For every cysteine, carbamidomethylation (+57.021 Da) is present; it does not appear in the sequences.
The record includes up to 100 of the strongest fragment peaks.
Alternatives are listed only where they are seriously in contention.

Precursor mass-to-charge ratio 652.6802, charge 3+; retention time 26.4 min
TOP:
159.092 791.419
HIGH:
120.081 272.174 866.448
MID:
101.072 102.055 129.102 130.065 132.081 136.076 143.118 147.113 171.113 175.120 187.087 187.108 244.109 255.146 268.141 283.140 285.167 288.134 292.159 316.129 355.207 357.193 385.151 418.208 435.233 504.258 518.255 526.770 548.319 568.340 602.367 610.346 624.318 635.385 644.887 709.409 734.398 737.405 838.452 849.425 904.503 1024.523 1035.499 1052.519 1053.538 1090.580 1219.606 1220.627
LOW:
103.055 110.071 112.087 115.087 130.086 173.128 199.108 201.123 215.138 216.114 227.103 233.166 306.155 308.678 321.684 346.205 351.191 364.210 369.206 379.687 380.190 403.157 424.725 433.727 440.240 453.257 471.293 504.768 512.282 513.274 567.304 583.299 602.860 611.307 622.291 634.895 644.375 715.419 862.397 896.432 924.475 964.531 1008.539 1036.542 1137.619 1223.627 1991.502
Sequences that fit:
1. QRPGQGLEWIGWIYPR: near certain
Mods: none
Molecular formula: C92H134N26O22
Calculated monoisotopic mass: 1955.0166 Da
Backbone bonds with an ion: 12 of 15
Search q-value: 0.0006
Neutral mass: 1955.019 Da
Residues whose order the peaks leave open: Q1-R2, P3-Q5
Fragment matches: 159.092 [imm(W)], 791.419 [y6], 866.448 [b8], 272.174 [y2], 255.146 [y2-NH3], 734.398 [y5], 136.076 [imm(Y)], 904.503 [y7], 435.233 [y3], 548.319 [y4], 244.109 [internal GW], 1052.519 [b9], 285.167 [b2], 175.120 [y1], 268.141 [b2-NH3], 624.318 [b6], 849.425 [b8-NH3], 526.770 [b9++], 838.452 [a8], 357.193 [internal WIG], 518.255 [b9-NH3++], 737.405 [b7], 316.129 [internal EW], 1090.580 [y8], 1035.499 [b9-NH3], 143.118 [internal GL-CO], 418.208 [y3-NH3], 102.055 [imm(E)], 101.072 [a1], 709.409 [a7], 288.134 [internal EW-CO], 283.140 [internal PGQ], 171.113 [internal GL], 1219.606 [y9], 369.206 [b7++], 433.727 [b8++], 424.725 [b8-H2O++], 216.114 [internal GW-CO], 364.210 [b3-H2O], 112.087 [imm(R-NH3)], 583.299 [b10++], 567.304 [b5]

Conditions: The digesting enzyme was trypsin. Mass spectrometer: Q Exactive HF. Fragmentation method: HCD.